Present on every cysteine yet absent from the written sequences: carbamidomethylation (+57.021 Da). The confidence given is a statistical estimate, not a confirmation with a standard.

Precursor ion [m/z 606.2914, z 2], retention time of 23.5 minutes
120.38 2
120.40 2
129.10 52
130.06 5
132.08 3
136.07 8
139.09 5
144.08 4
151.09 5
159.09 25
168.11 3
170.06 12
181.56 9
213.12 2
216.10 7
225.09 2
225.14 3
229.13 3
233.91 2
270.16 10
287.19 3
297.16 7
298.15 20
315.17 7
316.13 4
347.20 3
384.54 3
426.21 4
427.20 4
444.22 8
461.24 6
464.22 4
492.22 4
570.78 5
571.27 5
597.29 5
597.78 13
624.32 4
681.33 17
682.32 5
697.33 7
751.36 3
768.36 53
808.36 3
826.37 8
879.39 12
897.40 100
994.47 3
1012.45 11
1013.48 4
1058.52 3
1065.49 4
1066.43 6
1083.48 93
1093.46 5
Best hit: KWESGYNTRA (near certain, 99%)
Calculated mass: 1210.5731 Da | Precursor error: -4.0 ppm | Protein's organism: Homo sapiens | Measured neutral mass: 1210.568 Da
Peak identities: 897.40 (y8) | 1083.48 (y9) | 768.36 (y7) | 159.09 (imm. W) | 298.15 (b2-17) | 681.33 (y6) | 597.78 (prec-17^2) | 879.39 (y8-18) | 136.07 (imm. Y) | 444.22 (b3) | 216.10 (int NT) | 461.24 (y4) | 597.29 (prec-18^2) | 316.13 (int WE) | 426.21 (b3-18) | 427.20 (b3-17) | 287.19 (a2) | 347.20 (y3) | 229.13 (y2-17)

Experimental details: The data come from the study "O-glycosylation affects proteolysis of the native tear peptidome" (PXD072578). This sample is of Homo sapiens origin. Digestion protocol: none (no protease). Mass spectrometer Orbitrap Eclipse, fragmentation HCD.